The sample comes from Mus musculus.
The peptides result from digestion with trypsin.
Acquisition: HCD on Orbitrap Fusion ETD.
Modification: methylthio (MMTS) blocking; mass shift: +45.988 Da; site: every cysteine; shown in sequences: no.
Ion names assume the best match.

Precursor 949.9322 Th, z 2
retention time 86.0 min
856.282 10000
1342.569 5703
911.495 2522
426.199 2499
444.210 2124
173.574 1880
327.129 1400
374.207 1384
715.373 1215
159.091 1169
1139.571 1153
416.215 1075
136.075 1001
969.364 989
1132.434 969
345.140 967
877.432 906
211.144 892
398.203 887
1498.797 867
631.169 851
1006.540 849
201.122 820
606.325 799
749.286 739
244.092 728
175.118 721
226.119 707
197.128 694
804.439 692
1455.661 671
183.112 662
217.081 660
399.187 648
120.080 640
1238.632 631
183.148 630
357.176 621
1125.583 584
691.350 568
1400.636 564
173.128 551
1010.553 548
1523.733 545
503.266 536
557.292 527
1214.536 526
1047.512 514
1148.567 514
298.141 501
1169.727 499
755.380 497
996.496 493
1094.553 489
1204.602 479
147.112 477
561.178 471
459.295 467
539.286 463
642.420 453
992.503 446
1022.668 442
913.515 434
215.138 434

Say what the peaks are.
147.112 (y1 +K) | 631.169 (y5) | 856.282 (y7 +PQ) | 969.364 (y8 +I) | 1132.434 (y9 +Y) | 1342.569 (y11 +PL) | 1455.661 (y12 +I) | 244.092 (b3 +AGD) | 345.140 (b4 +T) | 444.210 (b5 +V) | 557.292 (b6 +I) | 327.129 (b4-H2O) | 426.199 (b5-H2O) | 539.286 (b6-H2O) | 416.215 (a5) | 173.128 (TV-CO internal) | 183.112 (TV-H2O internal) | 183.148 (IP-CO internal) | 201.122 (TV internal) | 211.144 (IP internal) | 217.081 (DT internal) | 226.119 (PQ internal) | 374.207 (PLY internal) | 561.178 (PQCGE internal) | 136.075 (immonium Y)

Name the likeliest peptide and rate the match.
AGDTVIPLYIPQCGECK, near certain, 99%